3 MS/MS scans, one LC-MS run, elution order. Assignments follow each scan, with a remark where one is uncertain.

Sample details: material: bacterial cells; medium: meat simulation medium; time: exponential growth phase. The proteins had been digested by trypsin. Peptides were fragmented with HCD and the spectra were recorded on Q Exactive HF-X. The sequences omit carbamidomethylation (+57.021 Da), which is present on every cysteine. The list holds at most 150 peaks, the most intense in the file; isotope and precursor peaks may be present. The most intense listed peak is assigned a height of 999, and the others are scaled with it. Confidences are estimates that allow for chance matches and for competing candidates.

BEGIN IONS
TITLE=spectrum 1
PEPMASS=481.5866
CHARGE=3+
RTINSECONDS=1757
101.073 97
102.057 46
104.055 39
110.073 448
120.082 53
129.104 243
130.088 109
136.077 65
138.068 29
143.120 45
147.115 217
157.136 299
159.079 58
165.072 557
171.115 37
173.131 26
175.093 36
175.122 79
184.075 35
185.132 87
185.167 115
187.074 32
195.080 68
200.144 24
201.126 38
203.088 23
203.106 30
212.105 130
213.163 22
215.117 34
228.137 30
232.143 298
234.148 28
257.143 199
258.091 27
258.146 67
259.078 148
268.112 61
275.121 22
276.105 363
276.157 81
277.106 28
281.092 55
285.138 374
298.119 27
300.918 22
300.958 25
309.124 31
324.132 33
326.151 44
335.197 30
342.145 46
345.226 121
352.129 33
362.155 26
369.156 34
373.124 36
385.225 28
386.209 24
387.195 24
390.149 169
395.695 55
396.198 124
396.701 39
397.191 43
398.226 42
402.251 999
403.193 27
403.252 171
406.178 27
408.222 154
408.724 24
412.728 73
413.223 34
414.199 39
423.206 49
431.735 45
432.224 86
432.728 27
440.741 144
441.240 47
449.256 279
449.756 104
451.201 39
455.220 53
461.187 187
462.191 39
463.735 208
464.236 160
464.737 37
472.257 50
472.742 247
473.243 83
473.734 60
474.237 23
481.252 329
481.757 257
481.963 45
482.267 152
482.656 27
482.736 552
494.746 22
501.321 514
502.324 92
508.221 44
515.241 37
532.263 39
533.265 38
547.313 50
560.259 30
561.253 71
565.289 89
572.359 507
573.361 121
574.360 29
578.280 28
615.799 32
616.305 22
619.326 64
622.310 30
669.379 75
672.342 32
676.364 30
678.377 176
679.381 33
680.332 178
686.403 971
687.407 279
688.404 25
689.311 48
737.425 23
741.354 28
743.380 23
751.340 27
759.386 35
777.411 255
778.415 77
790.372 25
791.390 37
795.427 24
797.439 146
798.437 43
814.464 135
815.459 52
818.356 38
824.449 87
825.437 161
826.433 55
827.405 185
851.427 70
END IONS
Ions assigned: y1 147.115, y2 276.157, y3²⁺ 203.106, y7 851.427, y8²⁺ 494.746, y10²⁺ 615.799, y11²⁺ 672.342, b2 213.163, y1-H2O 129.104, y1-NH3 130.088, y2-H2O 258.146, y3-H2O 387.195, a2 185.167, immonium Q 101.073, immonium E 102.057, immonium H 110.073, immonium Y 136.077, y10²⁺ iso1 616.305
Best candidate: VLNQHPYVSEEK
Match confidence: 45%
Probable co-eluting peptide: M(ox)QNAVGLGR/2 at m/z 481.25, with y1 175.122, y2 232.143, b2 276.105, y3 345.226, b3 390.149, y4 402.251, b4 461.187, y5 501.321, b5 560.259, y6 572.359, y7 686.403, y8 814.464

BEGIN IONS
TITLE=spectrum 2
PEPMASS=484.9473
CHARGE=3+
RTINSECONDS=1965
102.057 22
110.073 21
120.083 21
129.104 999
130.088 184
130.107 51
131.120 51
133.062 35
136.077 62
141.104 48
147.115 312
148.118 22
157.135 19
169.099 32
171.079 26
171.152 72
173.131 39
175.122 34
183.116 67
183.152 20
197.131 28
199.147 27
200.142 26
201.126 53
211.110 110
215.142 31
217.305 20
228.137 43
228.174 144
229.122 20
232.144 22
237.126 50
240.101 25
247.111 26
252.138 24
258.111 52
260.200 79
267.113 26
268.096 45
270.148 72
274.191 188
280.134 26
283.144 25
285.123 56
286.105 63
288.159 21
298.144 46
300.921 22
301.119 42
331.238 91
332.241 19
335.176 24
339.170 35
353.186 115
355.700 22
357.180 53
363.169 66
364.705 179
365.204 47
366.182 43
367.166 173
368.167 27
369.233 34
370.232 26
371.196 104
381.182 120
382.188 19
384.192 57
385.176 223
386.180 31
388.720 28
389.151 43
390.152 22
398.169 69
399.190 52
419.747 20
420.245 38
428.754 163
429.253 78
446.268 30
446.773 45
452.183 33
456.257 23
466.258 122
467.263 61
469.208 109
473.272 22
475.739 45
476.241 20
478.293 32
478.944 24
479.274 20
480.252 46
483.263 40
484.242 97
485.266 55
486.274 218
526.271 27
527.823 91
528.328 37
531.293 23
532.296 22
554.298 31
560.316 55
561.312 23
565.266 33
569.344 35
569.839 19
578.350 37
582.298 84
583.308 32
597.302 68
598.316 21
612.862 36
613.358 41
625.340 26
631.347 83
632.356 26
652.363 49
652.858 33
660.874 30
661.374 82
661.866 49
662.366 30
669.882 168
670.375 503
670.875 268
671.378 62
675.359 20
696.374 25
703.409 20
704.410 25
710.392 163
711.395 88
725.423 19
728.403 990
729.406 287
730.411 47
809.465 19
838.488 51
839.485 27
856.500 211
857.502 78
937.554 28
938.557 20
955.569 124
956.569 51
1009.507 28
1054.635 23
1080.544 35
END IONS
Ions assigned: y1 147.115, y2 260.200, y3 331.238, b5 554.298, b10 1009.507, y1-H2O 129.104, y1-NH3 130.088, prec-H2O³⁺ 478.944, immonium H 110.073, y1-H2O iso1 130.107, y1 iso1 148.118, y3 iso1 332.241, prec-H2O³⁺ iso1 479.274
Best candidate: TTHTIPDSVGIALK
Match confidence: 20%
Runners-up: KADNAPEKEPILK (15%)
Another sequence also explains some of the peaks.

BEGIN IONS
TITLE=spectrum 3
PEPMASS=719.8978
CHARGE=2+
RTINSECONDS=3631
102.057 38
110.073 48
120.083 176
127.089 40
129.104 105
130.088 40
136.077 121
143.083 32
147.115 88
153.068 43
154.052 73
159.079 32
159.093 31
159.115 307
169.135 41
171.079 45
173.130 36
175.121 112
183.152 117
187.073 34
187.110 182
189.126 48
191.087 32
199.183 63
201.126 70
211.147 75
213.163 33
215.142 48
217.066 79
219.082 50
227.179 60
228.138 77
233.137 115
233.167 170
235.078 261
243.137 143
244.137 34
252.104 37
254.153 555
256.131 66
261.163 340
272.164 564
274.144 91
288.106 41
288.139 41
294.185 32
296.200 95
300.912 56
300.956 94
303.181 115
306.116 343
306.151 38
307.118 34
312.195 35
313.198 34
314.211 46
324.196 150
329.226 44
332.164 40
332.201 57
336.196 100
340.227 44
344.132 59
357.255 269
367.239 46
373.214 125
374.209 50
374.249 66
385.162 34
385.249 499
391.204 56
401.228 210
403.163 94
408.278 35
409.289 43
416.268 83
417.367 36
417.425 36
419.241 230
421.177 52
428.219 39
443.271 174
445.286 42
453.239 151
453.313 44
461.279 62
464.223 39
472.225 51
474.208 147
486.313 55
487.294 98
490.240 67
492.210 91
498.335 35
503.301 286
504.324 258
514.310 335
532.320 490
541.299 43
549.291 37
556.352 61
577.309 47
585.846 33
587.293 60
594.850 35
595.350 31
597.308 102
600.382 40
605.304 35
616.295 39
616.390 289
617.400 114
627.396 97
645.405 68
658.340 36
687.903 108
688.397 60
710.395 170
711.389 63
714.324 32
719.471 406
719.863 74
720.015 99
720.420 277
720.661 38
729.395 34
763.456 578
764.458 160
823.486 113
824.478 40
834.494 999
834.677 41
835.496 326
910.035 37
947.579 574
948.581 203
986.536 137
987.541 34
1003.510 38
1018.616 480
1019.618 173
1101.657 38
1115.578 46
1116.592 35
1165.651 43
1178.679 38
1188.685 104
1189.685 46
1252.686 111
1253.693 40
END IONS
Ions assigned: y1 147.115, y3 373.214, y5 597.308, y6 710.395, y7 823.486, y8 986.536, y9 1115.578, b3 324.196, b4 453.239, b6 729.395, y1-H2O 129.104, y1-NH3 130.088, y9-H2O²⁺ 549.291, a3 296.200, prec-NH3²⁺ 711.389, immonium E 102.057, immonium H 110.073, immonium Y 136.077, y8 iso1 987.541
Best candidate: (pyro)-QVLEYILSHPEK
Match confidence: 50%